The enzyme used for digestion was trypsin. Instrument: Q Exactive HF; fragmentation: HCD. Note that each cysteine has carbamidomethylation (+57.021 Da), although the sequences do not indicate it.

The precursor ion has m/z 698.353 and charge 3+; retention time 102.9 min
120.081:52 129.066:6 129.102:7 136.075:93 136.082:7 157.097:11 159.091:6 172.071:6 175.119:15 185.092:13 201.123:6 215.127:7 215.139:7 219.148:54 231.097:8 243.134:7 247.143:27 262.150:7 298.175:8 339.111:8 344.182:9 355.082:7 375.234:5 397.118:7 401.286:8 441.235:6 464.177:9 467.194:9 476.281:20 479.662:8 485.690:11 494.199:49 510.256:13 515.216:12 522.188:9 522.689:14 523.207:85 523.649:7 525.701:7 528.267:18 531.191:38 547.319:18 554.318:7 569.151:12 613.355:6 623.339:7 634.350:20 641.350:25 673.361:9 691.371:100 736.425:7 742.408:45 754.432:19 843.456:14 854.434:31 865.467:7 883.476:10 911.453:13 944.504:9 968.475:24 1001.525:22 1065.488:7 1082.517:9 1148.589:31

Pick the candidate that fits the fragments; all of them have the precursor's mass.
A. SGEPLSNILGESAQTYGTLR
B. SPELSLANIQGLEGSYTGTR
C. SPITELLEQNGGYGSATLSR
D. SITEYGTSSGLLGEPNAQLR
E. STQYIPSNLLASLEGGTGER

Answer: C
How many b and y ions does each candidate match? 1 for A, 2 for B, 17 for C, 2 for D and 1 for E.

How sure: 0.99
Fragment ions: 175.12 y1; 262.15 y2; 375.23 y3; 476.28 y4; 547.32 y5; 634.35 y6; 691.37 y7; 854.43 y8; 911.45 y9; 968.48 y10; 1082.52 y11; 185.09 b2; 298.18 b3; 528.27 b5; 641.35 b6; 754.43 b7; 883.48 b8; 673.36 y7-H2O; 1065.49 y11-NH3; 510.26 b5-H2O; 623.34 b6-H2O; 736.43 b7-H2O; 865.47 b8-H2O; 157.10 a2; 613.36 a6; 172.07 internal NG; 201.12 internal LS; 215.14 internal IT; 231.10 internal TE; 243.13 internal EL; 344.18 internal ITE; 441.24 internal PITE; 554.32 internal PITEL; 136.08 Imm-Y